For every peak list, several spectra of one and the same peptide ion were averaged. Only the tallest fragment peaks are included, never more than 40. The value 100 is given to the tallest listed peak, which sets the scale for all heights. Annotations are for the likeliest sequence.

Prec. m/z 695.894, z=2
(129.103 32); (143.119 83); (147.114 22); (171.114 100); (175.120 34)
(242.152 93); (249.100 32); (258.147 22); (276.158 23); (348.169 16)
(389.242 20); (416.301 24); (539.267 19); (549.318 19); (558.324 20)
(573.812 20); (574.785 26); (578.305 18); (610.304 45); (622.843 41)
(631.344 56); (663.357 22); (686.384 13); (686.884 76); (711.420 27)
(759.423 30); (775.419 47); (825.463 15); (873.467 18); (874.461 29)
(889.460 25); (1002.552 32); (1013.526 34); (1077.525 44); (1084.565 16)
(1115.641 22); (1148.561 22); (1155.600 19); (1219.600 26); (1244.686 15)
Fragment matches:
147.114 → y1
276.158 → y2
389.242 → y3
249.100 → b2
348.169 → b3
874.461 → b8
1002.552 → b9
1115.641 → b10
558.324 → b10++
1244.686 → b11
622.843 → b11++
129.103 → y1-H2O
258.147 → y2-H2O
549.318 → b10-H2O++
Proposed peptide: Q[-17.0265]HVADRLAKLEK (very high)
PTMs: cyclisation to pyroglutamate on Q1
Chemical formula: C61H103N19O18
Intensity explained: 27%
Source protein: Ribosome-associated inhibitor A (raiA, P0AD49)
Protein's organism: Escherichia coli
Order taken from the database: Q1-H2, A4-A8

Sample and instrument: Biological source: Escherichia coli. The fragmentation method was HCD.